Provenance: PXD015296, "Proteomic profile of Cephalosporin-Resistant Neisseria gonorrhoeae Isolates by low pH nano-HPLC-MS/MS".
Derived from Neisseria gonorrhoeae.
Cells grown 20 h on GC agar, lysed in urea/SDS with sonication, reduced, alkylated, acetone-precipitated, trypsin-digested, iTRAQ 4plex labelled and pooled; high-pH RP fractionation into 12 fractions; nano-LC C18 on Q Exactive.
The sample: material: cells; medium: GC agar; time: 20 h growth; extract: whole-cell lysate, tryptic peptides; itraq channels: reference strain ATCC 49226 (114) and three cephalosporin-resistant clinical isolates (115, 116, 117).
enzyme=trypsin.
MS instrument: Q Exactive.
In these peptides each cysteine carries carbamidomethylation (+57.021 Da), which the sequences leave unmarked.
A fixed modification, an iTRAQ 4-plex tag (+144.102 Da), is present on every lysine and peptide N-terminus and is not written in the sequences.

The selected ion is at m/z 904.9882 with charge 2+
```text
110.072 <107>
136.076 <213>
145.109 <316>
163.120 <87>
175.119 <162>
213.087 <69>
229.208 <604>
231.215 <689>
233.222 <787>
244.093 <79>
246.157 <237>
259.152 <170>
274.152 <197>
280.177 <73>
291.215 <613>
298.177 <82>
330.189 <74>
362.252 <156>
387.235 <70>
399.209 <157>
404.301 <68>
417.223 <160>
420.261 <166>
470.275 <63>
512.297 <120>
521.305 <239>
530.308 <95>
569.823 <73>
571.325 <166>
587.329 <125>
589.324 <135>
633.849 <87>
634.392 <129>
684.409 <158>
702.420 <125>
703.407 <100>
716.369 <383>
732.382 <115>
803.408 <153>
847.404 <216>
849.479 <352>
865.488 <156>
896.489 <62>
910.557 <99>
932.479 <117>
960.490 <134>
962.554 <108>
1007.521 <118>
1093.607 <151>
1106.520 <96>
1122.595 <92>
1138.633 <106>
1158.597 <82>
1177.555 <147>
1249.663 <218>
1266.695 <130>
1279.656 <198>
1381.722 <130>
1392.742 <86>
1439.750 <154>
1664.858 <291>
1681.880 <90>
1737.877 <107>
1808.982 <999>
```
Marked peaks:
291.22,y1 +K
420.26,y2 +E
521.31,y3 +T
634.39,y4 +L
849.48,y6 +SQ
962.55,y7 +I
1093.61,y8 +M
1279.66,y10 +GE
1392.74,y11 +L
259.15,b1 +N
330.19,b2 +A
417.22,b3 +S
530.31,b4 +L
587.33,b5 +G
716.37,b6 +E
847.40,b7 +M
960.49,b8 +I
399.21,b3-18
512.30,b4-18
896.49,prec-17^2
145.11,intact tag
First choice: NASLGEMISQLTEK, 99%
Chemical formula: C71[13C]6H133N19[15N]2O26S
Intensity explained: 34%
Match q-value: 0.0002
Residues whose order the peaks leave open: S9-Q10